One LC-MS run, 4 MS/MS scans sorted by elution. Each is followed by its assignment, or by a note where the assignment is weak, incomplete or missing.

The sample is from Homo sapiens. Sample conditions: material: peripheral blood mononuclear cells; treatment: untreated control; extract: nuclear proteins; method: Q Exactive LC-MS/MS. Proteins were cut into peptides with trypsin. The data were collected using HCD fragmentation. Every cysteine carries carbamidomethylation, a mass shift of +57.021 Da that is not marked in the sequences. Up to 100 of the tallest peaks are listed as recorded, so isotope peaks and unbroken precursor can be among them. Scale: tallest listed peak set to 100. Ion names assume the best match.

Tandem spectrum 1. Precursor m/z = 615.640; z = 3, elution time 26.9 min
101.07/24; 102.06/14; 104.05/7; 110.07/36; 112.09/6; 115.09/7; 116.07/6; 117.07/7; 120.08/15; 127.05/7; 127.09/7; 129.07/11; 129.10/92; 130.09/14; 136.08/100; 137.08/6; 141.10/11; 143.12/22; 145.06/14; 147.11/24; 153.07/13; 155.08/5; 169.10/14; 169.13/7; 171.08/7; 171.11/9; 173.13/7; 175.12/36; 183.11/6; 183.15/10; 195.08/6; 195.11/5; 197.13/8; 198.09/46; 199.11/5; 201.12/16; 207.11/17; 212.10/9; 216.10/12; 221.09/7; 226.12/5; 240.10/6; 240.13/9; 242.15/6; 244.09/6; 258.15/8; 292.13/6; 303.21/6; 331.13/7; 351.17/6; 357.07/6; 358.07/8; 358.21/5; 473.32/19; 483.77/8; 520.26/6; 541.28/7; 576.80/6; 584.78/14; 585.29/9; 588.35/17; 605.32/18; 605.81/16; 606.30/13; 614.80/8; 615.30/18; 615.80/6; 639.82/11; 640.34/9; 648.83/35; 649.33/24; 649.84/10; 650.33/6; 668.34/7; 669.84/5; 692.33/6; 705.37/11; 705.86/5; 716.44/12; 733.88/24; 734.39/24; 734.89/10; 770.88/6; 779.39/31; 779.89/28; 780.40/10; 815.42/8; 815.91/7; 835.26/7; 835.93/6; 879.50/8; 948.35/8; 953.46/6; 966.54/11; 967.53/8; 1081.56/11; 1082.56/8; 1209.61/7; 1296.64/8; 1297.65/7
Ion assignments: 112.09 is imm(R-NH3); 117.07 is a2; 127.05 is b2-H2O; 129.10 is y1-H2O; 130.09 is y1-NH3; 136.08 is imm(Y); 137.08 is imm(Y) iso1; 145.06 is b2; 147.11 is y1; 198.09 is b3-H2O; 216.10 is b3; 240.13 is internal GLS-H2O; 244.09 is internal GAD; 258.15 is internal GLS; 292.13 is internal AYG; 303.21 is y2; 331.13 is internal SGAD; 473.32 is y4; 483.77 is y8^2+; 541.28 is y9^2+; 576.80 is y10^2+; 588.35 is y5; 605.32 is y11^2+; 639.82 is y12-H2O^2+; 648.83 is y12^2+; 649.33 is y12^2+ iso1; 649.84 is y12^2+ iso2; 650.33 is y12^2+ iso3; 705.37 is y13^2+; 716.44 is y6; 733.88 is y14^2+; 734.39 is y14^2+ iso1; 734.89 is y14^2+ iso2; 815.42 is y15^2+; 815.91 is y15^2+ iso1; 879.50 is y7; 966.54 is y8; 967.53 is y8 iso1; 1081.56 is y9; 1209.61 is y11; 1296.64 is y12; 1297.65 is y12 iso1
ID: GSAYGLSGADSYKDAVRK
How sure: high
Molecular formula: C79H125N23O28
Bonds covered: 15 of 17
From protein: RNA-binding protein 5 (RBM5, P52756)
Species: Homo sapiens
Residues whose order the peaks leave open: G1-S2, A15-V16

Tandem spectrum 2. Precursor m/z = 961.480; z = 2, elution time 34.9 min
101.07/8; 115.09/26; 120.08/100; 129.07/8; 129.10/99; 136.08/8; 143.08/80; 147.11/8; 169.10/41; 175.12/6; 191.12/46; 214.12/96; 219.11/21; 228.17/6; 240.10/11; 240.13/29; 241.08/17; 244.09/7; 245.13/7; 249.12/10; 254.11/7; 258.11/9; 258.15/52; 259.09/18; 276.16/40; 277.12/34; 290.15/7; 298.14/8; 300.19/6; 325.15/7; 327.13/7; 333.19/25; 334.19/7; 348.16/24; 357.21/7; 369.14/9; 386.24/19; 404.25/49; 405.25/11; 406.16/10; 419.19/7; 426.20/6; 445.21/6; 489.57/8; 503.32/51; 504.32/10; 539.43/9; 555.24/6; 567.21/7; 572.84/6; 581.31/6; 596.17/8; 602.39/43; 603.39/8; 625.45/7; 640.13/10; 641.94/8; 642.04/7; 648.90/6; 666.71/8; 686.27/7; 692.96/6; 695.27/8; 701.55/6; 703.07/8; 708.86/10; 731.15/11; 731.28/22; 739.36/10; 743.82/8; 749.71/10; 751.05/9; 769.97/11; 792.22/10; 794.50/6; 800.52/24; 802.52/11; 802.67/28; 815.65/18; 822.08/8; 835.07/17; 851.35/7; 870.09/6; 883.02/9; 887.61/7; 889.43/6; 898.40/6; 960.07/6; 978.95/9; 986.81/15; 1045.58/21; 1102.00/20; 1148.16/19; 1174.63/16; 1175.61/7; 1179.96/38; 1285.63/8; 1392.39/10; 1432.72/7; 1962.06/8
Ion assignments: 101.07 is imm(Q); 115.09 is a2; 120.08 is imm(F); 129.10 is y1-H2O; 143.08 is b2; 147.11 is y1; 214.12 is b3; 258.15 is y2-H2O; 276.16 is y2; 290.15 is internal AAF; 300.19 is internal TVV; 348.16 is internal AFE; 357.21 is internal VKE; 386.24 is y3-H2O; 404.25 is y3; 405.25 is y3 iso1; 406.16 is internal FEE; 419.19 is internal AAFE; 503.32 is y4; 504.32 is y4 iso1; 602.39 is y5; 603.39 is y5 iso1; 1174.63 is y10
ID: AAAFEEQENETVVVKEK selected as M+1
How sure: low
Competing matches: AAAFEEQ(deam)ENETVVVKEK - low
Either deamidation, or the instrument picked a heavier isotope.
From protein: Talin-1 (TLN1, Q9Y490)
Species: Homo sapiens

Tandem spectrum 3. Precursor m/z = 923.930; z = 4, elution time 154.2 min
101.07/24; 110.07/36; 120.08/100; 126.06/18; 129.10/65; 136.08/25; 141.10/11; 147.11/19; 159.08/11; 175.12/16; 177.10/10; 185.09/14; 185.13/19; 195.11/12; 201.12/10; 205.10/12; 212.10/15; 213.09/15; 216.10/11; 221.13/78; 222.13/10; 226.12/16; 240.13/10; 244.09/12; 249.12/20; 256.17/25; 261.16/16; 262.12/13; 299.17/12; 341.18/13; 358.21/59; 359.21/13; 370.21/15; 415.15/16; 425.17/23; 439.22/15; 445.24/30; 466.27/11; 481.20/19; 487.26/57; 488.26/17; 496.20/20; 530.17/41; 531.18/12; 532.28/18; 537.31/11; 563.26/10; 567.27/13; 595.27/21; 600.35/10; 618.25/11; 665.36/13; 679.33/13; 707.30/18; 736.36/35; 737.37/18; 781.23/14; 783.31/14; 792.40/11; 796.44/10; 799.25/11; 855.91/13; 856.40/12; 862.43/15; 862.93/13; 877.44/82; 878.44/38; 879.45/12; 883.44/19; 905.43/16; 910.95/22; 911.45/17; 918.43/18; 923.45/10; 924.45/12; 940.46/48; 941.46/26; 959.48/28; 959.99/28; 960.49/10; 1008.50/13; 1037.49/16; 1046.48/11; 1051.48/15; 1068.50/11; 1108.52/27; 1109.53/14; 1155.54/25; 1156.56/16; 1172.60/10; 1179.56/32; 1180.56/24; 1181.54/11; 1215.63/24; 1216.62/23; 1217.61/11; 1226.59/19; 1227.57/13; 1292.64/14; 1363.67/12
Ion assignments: 101.07 is imm(Q); 120.08 is imm(F); 129.10 is y1-H2O; 147.11 is y1; 221.13 is a2; 222.13 is a2 iso1; 249.12 is b2; 261.16 is y2; 262.12 is internal FGG; 341.18 is y3-NH3; 358.21 is y3; 359.21 is y3 iso1; 445.24 is y4; 532.28 is y5; 563.26 is b6-H2O; 736.36 is y7; 737.37 is y7 iso1; 883.44 is y8; 940.46 is y9; 941.46 is y9 iso1; 1046.48 is b21-NH3^2+; 1051.48 is y10-NH3; 1068.50 is y10; 1155.54 is y11; 1226.59 is y12
ID: TFGGFASSSFGEQKPTGTFSSGGGSVASQGFGFSSPNK selected as M+1
How sure: fairly high
Molecular formula: C163H235N43O56
Bonds covered: 12 of 37
From protein: Nuclear pore complex protein Nup214 (NUP214, P35658)
Species: Homo sapiens
Residues whose order the peaks leave open: T1-F2, G3-V26, G32-F33

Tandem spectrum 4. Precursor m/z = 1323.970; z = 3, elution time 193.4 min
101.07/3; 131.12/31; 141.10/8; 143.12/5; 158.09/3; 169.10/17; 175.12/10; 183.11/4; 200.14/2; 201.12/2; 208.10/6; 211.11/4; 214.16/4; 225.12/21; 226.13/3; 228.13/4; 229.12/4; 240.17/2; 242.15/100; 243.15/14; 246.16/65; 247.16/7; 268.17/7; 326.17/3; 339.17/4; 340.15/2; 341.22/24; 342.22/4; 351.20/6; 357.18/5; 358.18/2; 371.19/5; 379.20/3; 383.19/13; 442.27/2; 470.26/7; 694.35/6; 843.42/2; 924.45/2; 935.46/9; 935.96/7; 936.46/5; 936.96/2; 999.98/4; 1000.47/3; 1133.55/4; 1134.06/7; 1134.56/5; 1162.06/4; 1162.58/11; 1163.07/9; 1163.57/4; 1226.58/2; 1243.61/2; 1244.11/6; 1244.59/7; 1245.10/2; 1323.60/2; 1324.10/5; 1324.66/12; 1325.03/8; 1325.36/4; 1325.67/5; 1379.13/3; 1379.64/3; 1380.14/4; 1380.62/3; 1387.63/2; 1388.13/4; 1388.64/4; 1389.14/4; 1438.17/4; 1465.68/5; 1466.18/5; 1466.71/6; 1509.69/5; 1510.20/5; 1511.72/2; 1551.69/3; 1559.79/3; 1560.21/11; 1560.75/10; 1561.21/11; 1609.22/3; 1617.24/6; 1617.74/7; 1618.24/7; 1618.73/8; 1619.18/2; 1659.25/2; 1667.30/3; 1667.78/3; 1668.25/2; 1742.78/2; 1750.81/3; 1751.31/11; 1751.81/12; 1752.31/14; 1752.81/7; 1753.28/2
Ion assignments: 101.07 is imm(Q); 141.10 is internal PA-CO; 158.09 is y1-NH3; 169.10 is internal PA; 175.12 is y1; 200.14 is internal QV-CO; 201.12 is internal VE-CO; 211.11 is internal VE-H2O; 214.16 is a2; 225.12 is b2-NH3; 226.13 is b2-NH3 iso1; 228.13 is internal QV; 229.12 is internal VE; 242.15 is b2; 243.15 is b2 iso1; 246.16 is y2; 247.16 is y2 iso1; 268.17 is internal PAV; 326.17 is internal VEP; 339.17 is y6-NH3^2+; 341.22 is b3; 342.22 is b3 iso1; 357.18 is internal QVE; 358.18 is internal QVE iso1; 383.19 is internal PAVD; 442.27 is a4; 470.26 is b4; 694.35 is y6; 924.45 is y8; 935.46 is y17^2+; 935.96 is y17^2+ iso1; 936.46 is y17^2+ iso2; 936.96 is y17^2+ iso3; 999.98 is y18^2+; 1000.47 is y18^2+ iso1; 1133.55 is y21^2+; 1162.06 is y22^2+; 1243.61 is y23^2+; 1379.13 is y25-NH3^2+; 1379.64 is y25-NH3^2+ iso1; 1380.14 is y25-NH3^2+ iso2; 1387.63 is y25^2+; 1388.13 is y25^2+ iso1; 1388.64 is y25^2+ iso2; 1389.14 is y25^2+ iso3; 1465.68 is y27^2+; 1466.18 is y27^2+ iso1; 1466.71 is b14-H2O; 1617.24 is y30^2+; 1617.74 is y30^2+ iso1; 1618.24 is y30^2+ iso2; 1618.73 is y30^2+ iso3; 1667.78 is y15-NH3; 1750.81 is y33^2+; 1751.31 is y33^2+ iso1; 1751.81 is y33^2+ iso2; 1752.31 is y33^2+ iso3
ID: LQVEPAVDTSGVQCYGPGIEGQGVFREATTEFSVDAR
How sure: high
Molecular formula: C171H265N47O60S
Bonds covered: 15 of 36
From protein: Filamin-A (FLNA, P21333)
Species: Homo sapiens
Residues whose order the peaks leave open: L1-Q2, P5-V7, D8-S10, G11-V12, Q13-C14, P17-I19, G21-T29, T30-E31, F32-D35